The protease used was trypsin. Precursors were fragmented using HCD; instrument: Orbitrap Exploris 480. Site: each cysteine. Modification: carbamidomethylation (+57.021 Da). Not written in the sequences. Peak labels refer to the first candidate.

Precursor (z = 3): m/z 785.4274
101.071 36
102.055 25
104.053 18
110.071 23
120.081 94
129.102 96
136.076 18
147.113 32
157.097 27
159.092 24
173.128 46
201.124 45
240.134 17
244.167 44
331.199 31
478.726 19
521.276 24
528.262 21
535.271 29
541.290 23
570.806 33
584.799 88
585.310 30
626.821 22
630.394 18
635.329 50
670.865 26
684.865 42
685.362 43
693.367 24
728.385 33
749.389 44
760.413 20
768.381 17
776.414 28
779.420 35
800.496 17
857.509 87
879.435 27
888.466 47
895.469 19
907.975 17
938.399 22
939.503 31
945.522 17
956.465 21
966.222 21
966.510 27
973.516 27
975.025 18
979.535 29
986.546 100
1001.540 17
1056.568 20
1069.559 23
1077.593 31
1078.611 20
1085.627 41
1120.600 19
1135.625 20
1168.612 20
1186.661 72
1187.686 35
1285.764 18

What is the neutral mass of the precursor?
Neutral mass = 3 × (m/z − 1.00728) = 2353.260 Da.

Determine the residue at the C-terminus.
Lysine, K.

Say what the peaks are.
  986.55 y10
  129.10 y1-H2O
  584.80 b10^2
  857.51 y9
  1186.66 y12
  635.33 b11^2
  749.39 b13^2
  244.17 y2
  685.36 b12^2 13C
  684.87 b12^2
  1085.63 y11
  101.07 immonium Q
  779.42 prec-H2O^3
  147.11 y1
  331.20 y3
  535.27 b9^2
  157.10 a2
  102.06 immonium E
  626.82 b11-NH3^2
  956.47 b8
  1168.61 b10
  478.73 b8^2
  630.39 y6
  1285.76 y13
  800.50 y8

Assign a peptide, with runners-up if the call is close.
SPDDERKQIVTVEGGLSVISPK
Estimated confidence: almost certain

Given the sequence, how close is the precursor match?
Compared with the calculated m/z (785.4236), the error amounts to +4.9 ppm.

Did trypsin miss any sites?
Uncut after R6 and K7; total 2.

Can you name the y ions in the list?
y1, y2, y3, y6, y8, y9, y10, y11, y12 and y13.